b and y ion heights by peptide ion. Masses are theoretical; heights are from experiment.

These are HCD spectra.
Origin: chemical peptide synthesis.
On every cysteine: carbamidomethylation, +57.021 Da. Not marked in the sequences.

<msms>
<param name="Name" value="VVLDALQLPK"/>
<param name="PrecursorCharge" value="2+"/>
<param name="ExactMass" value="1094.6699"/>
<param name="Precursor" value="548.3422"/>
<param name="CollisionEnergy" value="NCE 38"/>
<m_z>147.113 199.144 244.166 312.228 357.250 427.255 485.308 598.392 669.429 784.456 897.540 996.609</m_z>
<relInt>14.0 90.0 100.0 3.0 42.0 2.0 15.0 14.0 32.0 46.0 54.0 6.0</relInt>
<annotation>"y1" "b2" "y2" "b3" "y3" "b4" "y4" "y5" "y6" "y7" "y8" "y9"</annotation>
</msms>

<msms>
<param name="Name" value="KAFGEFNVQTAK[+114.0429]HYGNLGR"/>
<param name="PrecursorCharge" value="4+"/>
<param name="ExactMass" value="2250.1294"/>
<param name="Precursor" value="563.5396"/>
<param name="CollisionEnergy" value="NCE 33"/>
<m_z>175.119 200.139 232.140 345.224 347.208 408.709 447.229 459.267 516.289 529.778 533.272 565.297 615.821 679.352 679.850 680.340 729.384 786.406 794.383 816.411 859.940 893.452 1058.549 1129.586 1230.634</m_z>
<relInt>10.0 9.0 13.0 7.0 9.0 21.0 6.0 13.0 55.0 31.0 59.0 31.0 100.0 82.0 45.0 94.0 27.0 14.0 93.0 82.0 9.0 20.0 9.0 9.0 5.0</relInt>
<annotation>"y1" "b2" "y2" "y3" "b3" "y7^2" "b8^2" "y4" "y5" "y8^2" "b5" "y9^2" "y10^2" "y6" "y11^2" "b6" "y12^2" "y13^2" "b7" "y7" "y14^2" "b8" "y8" "y9" "y10"</annotation>
</msms>

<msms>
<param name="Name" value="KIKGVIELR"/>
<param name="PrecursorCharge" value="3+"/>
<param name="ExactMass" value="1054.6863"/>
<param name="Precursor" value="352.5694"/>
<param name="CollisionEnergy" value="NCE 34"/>
<m_z>175.119 242.186 263.689 265.668 288.203 370.281 407.761 417.246 427.303 526.371 530.330 629.398 686.420 814.515</m_z>
<relInt>36.0 10.0 1.0 4.0 77.0 27.0 10.0 100.0 2.0 8.0 38.0 3.0 22.0 2.0</relInt>
<annotation>"y1" "b2" "b5^2" "y4^2" "y2" "b3" "y7^2" "y3" "b4" "b5" "y4" "y5" "y6" "y7"</annotation>
</msms>

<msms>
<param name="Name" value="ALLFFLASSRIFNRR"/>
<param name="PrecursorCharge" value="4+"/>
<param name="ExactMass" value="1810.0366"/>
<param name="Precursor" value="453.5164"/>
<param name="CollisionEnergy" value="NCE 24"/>
<m_z>185.128 298.213 456.262 505.284 518.294 542.979 553.821 580.674 610.364 683.898 757.423</m_z>
<relInt>14.0 3.0 20.0 55.0 2.0 100.0 8.0 6.0 8.0 11.0 2.0</relInt>
<annotation>"b2" "b3" "y11^3" "y12^3" "y8^2" "y13^3" "b10^2" "y14^3" "b11^2" "b12^2" "y12^2"</annotation>
</msms>

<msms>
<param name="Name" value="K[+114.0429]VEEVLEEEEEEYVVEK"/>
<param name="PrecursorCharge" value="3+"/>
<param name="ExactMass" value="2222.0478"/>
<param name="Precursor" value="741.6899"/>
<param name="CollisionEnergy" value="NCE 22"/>
<m_z>147.113 276.155 342.214 375.224 406.729 448.224 471.256 474.292 512.745 535.772 577.267 600.299 637.356 641.788 664.814 699.367 706.309 729.336 762.851 766.398 793.857 812.451 875.389 895.441 924.923 941.494 974.457 1024.483 1070.536 1153.526 1199.579 1282.568 1328.622 1411.611 1457.664 1586.707</m_z>
<relInt>21.0 45.0 14.0 76.0 11.0 2.0 37.0 39.0 10.0 23.0 8.0 48.0 54.0 12.0 19.0 100.0 7.0 20.0 10.0 61.0 25.0 93.0 20.0 85.0 17.0 76.0 4.0 75.0 43.0 41.0 27.0 32.0 7.0 10.0 3.0 6.0</relInt>
<annotation>"y1" "y2" "b2" "y3" "b6^2" "y7^2" "b3" "y4" "y8^2" "b8^2" "y9^2" "b4" "y5" "y10^2" "b10^2" "b5" "y11^2" "b11^2" "y12^2" "y6" "b12^2" "b6" "b13^2" "y7" "b14^2" "b7" "b15^2" "y8" "b8" "y9" "b9" "y10" "b10" "y11" "b11" "b12"</annotation>
</msms>

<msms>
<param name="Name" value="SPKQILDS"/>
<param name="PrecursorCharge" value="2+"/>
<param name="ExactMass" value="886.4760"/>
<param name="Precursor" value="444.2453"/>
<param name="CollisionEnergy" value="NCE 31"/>
<m_z>106.050 185.092 221.077 277.668 313.187 391.724 400.729 441.246 554.330 667.414 782.441</m_z>
<relInt>55.0 9.0 53.0 5.0 12.0 15.0 7.0 46.0 100.0 26.0 16.0</relInt>
<annotation>"y1" "b2" "y2" "b5^2" "b3" "b7^2" "y7^2" "b4" "b5" "b6" "b7"</annotation>
</msms>

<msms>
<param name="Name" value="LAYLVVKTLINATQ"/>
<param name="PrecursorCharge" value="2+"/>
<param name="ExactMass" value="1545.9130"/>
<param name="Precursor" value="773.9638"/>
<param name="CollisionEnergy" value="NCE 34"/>
<m_z>147.076 185.128 248.124 319.161 348.192 433.204 461.276 560.344 650.405 659.413 700.929 787.508 888.555 987.583 1001.639 1086.652 1114.723 1199.736 1228.766 1299.803</m_z>
<relInt>100.0 29.0 87.0 7.0 95.0 5.0 35.0 35.0 3.0 13.0 2.0 3.0 23.0 12.0 10.0 8.0 7.0 3.0 2.0 2.0</relInt>
<annotation>"y1" "b2" "y2" "y3" "b3" "y4" "b4" "b5" "b12^2" "b6" "b13^2" "b7" "b8" "y9" "b9" "y10" "b10" "y11" "b11" "b12"</annotation>
</msms>

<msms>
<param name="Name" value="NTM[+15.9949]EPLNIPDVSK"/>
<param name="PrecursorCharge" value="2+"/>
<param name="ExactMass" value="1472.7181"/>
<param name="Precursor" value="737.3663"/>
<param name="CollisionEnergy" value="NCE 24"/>
<m_z>147.113 216.098 234.145 333.213 363.133 448.240 491.782 492.176 545.293 589.229 629.821 658.377 680.345 702.313 772.420 816.356 885.504 929.440 982.557 1111.599 1240.588 1258.635</m_z>
<relInt>4.0 11.0 17.0 6.0 18.0 3.0 9.0 39.0 95.0 1.0 22.0 17.0 12.0 5.0 13.0 5.0 4.0 23.0 100.0 25.0 4.0 11.0</relInt>
<annotation>"y1" "b2" "y2" "y3" "b3" "y4" "y9^2" "b4" "y5" "b5" "y11^2" "y6" "y12^2" "b6" "y7" "b7" "y8" "b8" "y9" "y10" "b11" "y11"</annotation>
</msms>

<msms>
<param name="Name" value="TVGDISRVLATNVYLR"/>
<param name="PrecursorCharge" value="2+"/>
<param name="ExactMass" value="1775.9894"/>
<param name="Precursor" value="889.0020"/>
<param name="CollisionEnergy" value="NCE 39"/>
<m_z>175.119 201.123 258.145 288.203 373.172 451.266 486.256 602.862 646.378 664.378 702.920 729.389 765.425 828.457 836.462 941.541 949.547 1012.579 1048.615 1227.669 1326.738 1489.801</m_z>
<relInt>100.0 59.7 10.5 7.0 26.3 8.8 3.5 3.5 8.8 12.3 59.7 8.8 17.5 5.3 31.6 8.8 42.1 7.0 36.8 26.3 8.8 10.5</relInt>
<annotation>"y1" "b2" "b3" "y2" "b4" "y3" "b5" "y10^2" "y11^2" "y5" "y12^2" "b7" "y6" "b8" "y7" "b9" "y8" "b10" "y9" "b12" "b13" "b14"</annotation>
</msms>

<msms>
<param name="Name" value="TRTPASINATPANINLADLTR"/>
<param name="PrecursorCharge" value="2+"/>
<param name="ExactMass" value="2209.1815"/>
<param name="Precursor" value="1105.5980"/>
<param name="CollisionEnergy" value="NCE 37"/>
<m_z>175.119 258.156 276.167 359.204 389.251 504.278 507.272 527.294 575.315 591.317 599.333 614.326 648.339 688.399 704.881 727.410 761.902 802.442 841.453 842.455 912.490 915.526 926.500 1013.537 1029.569 1055.074 1100.606 1181.627 1197.659 1295.670 1298.706 1369.743 1408.754 1483.786 1522.797 1596.870 1635.881 1683.902 1706.918 1754.940 1821.945 1851.992 1935.029 1953.040</m_z>
<relInt>43.0 19.0 13.0 13.0 100.0 10.0 2.0 6.0 7.0 2.0 1.0 5.0 3.0 6.0 3.0 5.0 1.0 7.0 8.0 3.0 8.0 5.0 2.0 24.0 4.0 2.0 2.0 6.0 42.0 6.0 9.0 8.0 2.0 11.0 3.0 5.0 2.0 4.0 2.0 2.0 14.0 5.0 1.0 2.0</relInt>
<annotation>"y1" "b2" "y2" "b3" "y3" "y4" "b10^2" "b5" "y5" "b12^2" "y11^2" "b6" "b13^2" "y6" "b14^2" "b7" "b15^2" "y7" "b8" "y16^2" "b9" "y8" "y18^2" "b10" "y9" "y20^2" "y10" "b12" "y11" "b13" "y12" "y13" "b14" "y14" "b15" "y15" "b16" "y16" "b17" "y17" "b18" "y18" "b19" "y19"</annotation>
</msms>